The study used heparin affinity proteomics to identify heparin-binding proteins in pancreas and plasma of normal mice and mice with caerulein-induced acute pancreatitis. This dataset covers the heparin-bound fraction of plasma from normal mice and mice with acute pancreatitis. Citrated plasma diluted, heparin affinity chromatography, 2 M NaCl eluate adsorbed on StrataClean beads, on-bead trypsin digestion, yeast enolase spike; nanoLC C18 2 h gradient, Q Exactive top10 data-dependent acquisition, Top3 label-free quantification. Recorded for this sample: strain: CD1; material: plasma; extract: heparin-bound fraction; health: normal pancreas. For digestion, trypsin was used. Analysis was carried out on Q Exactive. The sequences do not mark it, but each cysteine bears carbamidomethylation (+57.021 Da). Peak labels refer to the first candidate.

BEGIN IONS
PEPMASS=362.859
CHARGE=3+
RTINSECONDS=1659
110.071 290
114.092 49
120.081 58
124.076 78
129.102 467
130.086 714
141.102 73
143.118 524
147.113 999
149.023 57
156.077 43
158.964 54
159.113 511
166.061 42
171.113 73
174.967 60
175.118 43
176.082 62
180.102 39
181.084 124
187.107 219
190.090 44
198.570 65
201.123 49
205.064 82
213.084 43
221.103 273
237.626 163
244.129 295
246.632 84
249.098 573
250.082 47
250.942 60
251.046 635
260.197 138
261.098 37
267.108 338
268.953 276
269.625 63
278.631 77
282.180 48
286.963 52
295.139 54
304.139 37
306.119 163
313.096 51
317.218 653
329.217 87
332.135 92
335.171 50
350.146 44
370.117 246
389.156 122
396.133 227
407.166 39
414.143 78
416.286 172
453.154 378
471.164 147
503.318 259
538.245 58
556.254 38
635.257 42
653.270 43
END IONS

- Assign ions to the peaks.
  y1	147.113
y2	260.197
y3	317.218
y3 2+	159.113
y4	416.286
y5	503.318
b2	267.108
b3	414.143
b4	471.164
y1-H2O	129.102
y1-NH3	130.086
b2-H2O	249.098
b3-CH4SO	350.146
b3-H2O	396.133
b3-H2O 2+	198.570
b4-CH4SO	407.166
b4-H2O	453.154
b6-H2O	653.270
internal-GL-CO	143.118
internal-GL	171.113
internal-SV	187.107
internal-LS	201.123
internal-M(+15.99)G	205.064
internal-SVG	244.129
immonium H	110.071

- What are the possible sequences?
  * EHM(+15.99)GLSVGIK (prob. 99%)

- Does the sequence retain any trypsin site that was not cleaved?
  None.

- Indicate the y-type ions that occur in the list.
  y1, y2, y3, y4 and y5.

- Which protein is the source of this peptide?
  Hepatic triacylglycerol lipase (Lipc, P27656), residues 227 to 236.